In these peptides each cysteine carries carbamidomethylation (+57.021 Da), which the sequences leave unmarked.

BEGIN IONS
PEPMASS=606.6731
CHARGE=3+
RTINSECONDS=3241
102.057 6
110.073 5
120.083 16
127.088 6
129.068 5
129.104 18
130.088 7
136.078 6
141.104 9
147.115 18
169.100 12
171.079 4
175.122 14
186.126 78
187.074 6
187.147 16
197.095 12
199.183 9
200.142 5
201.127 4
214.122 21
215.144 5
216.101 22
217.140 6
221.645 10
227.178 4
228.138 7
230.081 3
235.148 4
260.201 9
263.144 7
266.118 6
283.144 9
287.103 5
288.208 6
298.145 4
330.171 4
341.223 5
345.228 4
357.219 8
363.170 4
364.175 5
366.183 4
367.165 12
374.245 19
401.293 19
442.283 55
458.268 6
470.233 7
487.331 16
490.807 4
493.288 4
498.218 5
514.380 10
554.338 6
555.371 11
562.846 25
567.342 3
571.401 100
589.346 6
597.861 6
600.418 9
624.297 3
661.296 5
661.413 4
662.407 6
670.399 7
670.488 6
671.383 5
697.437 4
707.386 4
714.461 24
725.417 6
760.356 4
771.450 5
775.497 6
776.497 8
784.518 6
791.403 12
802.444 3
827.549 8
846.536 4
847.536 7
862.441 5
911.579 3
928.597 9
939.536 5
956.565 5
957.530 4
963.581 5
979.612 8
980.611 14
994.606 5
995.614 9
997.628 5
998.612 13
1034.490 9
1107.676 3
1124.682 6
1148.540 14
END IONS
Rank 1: KTLDFGEAGDNVGILLR
Est. probability: 99%
Modifications: none
Molecular formula: C80H132N22O26
Precursor error: +16.0 ppm
Bond coverage: 10 of 16
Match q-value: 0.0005
Species: Carnobacterium divergens
Neutral mass: 1816.997 Da
Ions assigned: 571.401 y5 | 401.293 y3 | 120.083 immonium F | 1148.540 b11 | 175.122 y1 | 791.403 b7 | 514.380 y4 | 1034.490 b10 | 288.208 y2 | 458.268 b4 | 102.057 immonium E | 784.518 y7 | 939.536 y9-17 | 956.565 y9 | 862.441 b8 | 287.103 int. GDN | 330.171 int. TLD

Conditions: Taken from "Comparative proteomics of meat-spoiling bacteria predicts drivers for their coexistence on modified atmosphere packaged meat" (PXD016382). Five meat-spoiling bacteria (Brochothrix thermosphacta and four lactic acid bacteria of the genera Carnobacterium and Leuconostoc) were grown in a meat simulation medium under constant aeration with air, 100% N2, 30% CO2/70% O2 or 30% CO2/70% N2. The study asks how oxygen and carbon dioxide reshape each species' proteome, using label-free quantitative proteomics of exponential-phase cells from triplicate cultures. Conditions of this sample: material: bacterial cells; medium: meat simulation medium; time: exponential growth phase. Cleavage enzyme: trypsin. Run on Q Exactive HF-X, fragmented with HCD.